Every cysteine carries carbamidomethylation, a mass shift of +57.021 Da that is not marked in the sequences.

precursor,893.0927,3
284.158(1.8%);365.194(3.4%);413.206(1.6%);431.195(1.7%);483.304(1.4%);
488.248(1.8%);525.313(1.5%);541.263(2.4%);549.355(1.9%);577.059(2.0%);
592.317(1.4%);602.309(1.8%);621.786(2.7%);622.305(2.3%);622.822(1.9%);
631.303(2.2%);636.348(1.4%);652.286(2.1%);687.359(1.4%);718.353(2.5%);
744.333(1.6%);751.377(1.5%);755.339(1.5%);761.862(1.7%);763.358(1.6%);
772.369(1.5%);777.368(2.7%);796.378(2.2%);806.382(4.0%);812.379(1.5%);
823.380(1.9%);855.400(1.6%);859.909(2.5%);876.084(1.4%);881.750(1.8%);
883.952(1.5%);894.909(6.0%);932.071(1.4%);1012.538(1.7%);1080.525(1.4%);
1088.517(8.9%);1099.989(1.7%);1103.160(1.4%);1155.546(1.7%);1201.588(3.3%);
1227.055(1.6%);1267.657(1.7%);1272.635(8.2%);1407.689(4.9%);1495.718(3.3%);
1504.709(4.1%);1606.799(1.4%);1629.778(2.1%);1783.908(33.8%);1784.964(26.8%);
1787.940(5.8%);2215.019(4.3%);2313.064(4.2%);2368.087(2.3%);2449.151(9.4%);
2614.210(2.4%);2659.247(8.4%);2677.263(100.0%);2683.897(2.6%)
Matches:
1. NIHVATAHEDLAYSSYVHQYSSGK | 90%
Chemical formula: C118H173N33O39 | Precursor mass error: -0.2 ppm | Explained intensity: 46% | Bond coverage: 9 of 23 | Source protein: Amyloid protein-binding protein 2 (Appbp2, Q9DAX9) | Protein positions: 326-349 | Neutral mass: 2676.256 Da | Order not shown by the fragments: N1-H3, V4-T6, A7-D10, S15-V17, H18-Q19, Y20-K24
Assigned peaks:
284.158(1.8%) unassigned;365.194(3.4%) b3+;413.206(1.6%) unassigned;431.195(1.7%) unassigned;483.304(1.4%) unassigned;
488.248(1.8%) unassigned;525.313(1.5%) unassigned;541.263(2.4%) y5+;549.355(1.9%) unassigned;577.059(2.0%) unassigned;
592.317(1.4%) unassigned;602.309(1.8%) unassigned;621.786(2.7%) y11++;622.305(2.3%) unassigned;622.822(1.9%) unassigned;
631.303(2.2%) unassigned;636.348(1.4%) b6+;652.286(2.1%) unassigned;687.359(1.4%) unassigned;718.353(2.5%) b13++;
744.333(1.6%) unassigned;751.377(1.5%) unassigned;755.339(1.5%) unassigned;761.862(1.7%) b14++;763.358(1.6%) unassigned;
772.369(1.5%) unassigned;777.368(2.7%) unassigned;796.378(2.2%) b15-H2O++;806.382(4.0%) y7+;812.379(1.5%) unassigned;
823.380(1.9%) unassigned;855.400(1.6%) unassigned;859.909(2.5%) unassigned;876.084(1.4%) unassigned;881.750(1.8%) unassigned;
883.952(1.5%) unassigned;894.909(6.0%) unassigned;932.071(1.4%) unassigned;1012.538(1.7%) unassigned;1080.525(1.4%) unassigned;
1088.517(8.9%) b10+;1099.989(1.7%) unassigned;1103.160(1.4%) unassigned;1155.546(1.7%) y10+;1201.588(3.3%) b11+;
1227.055(1.6%) unassigned;1267.657(1.7%) unassigned;1272.635(8.2%) b12+;1407.689(4.9%) unassigned;1495.718(3.3%) unassigned;
1504.709(4.1%) b14-H2O+;1606.799(1.4%) unassigned;1629.778(2.1%) unassigned;1783.908(33.8%) unassigned;1784.964(26.8%) unassigned;
1787.940(5.8%) unassigned;2215.019(4.3%) unassigned;2313.064(4.2%) y21+;2368.087(2.3%) unassigned;2449.151(9.4%) unassigned;
2614.210(2.4%) unassigned;2659.247(8.4%) unassigned;2677.263(100.0%) prec+;2683.897(2.6%) unassigned

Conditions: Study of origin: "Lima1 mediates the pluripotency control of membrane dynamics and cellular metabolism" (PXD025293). Organism: Mus musculus. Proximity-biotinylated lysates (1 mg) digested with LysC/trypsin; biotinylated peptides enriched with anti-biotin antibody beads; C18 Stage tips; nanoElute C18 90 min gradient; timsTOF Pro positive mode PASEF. Experimental condition: treatment: proximity-dependent biotinylation of Lima1 interactors; extract: anti-biotin antibody enrichment of biotinylated peptides. Protease used: trypsin. Recorded on timsTOF Pro. Note that fragments of known charge are reported as if singly charged.